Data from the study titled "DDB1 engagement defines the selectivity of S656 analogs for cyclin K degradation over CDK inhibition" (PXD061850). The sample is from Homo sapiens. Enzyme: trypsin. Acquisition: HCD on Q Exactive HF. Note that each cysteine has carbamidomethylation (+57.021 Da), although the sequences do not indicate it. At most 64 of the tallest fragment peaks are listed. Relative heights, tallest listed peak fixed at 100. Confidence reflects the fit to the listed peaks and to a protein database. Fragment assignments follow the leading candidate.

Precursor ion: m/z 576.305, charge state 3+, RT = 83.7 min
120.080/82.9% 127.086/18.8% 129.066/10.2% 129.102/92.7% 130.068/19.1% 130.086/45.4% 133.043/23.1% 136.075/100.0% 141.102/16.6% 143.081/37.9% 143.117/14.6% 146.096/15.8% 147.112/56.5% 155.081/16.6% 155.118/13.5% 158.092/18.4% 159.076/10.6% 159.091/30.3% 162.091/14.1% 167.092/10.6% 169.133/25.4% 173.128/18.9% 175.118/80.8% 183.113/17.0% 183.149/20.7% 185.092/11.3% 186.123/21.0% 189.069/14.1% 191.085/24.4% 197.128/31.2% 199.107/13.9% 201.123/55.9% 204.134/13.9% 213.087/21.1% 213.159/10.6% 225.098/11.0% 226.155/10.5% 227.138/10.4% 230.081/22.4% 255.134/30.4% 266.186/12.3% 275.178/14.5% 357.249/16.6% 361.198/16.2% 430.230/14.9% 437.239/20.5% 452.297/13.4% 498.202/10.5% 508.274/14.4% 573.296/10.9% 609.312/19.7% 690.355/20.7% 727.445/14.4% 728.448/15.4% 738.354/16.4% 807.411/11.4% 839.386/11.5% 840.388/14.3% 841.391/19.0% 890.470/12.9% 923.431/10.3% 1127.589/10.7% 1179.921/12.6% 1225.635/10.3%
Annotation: y1 = 175.12; y2 = 361.20; y4 = 609.31; y5 = 738.35; y7 = 923.43; b2 = 197.13; b4 = 452.30; b5²⁺ = 275.18; y1-NH3 = 158.09; a2 = 169.13; imm F = 120.08; imm W = 159.09
Proposed peptides: {"[+26.0157]-LGVRPPASGQETFWR": "80%", "other": "20%"}